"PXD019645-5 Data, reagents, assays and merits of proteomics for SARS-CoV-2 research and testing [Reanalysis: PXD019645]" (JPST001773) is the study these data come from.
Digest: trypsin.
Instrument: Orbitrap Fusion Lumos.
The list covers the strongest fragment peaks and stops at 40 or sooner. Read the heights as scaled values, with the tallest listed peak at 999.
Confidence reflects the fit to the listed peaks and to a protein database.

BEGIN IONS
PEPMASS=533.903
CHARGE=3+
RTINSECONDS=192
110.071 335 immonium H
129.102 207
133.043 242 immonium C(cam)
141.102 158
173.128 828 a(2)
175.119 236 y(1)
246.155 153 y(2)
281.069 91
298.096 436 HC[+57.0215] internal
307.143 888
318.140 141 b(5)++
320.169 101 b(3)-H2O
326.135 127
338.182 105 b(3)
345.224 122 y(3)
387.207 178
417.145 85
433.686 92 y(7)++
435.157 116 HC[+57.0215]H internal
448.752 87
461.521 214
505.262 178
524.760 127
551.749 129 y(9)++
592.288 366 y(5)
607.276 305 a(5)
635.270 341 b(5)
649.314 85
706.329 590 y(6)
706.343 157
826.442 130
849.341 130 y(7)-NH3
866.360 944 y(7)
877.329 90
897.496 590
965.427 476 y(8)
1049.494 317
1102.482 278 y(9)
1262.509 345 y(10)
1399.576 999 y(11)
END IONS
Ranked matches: {"SLHC[+57.0215]HVC[+57.0215]NSC[+57.0215]VAR": "99%"}
Mods: carbamidomethylation on C4, carbamidomethylation on C7 and carbamidomethylation on C10; Molecular formula: C62H102N24O20S3; Explained intensity: 68%; Bond coverage: 10 of 12; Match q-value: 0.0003; Order not fixed by the main ion series: S1-L2, S9-C10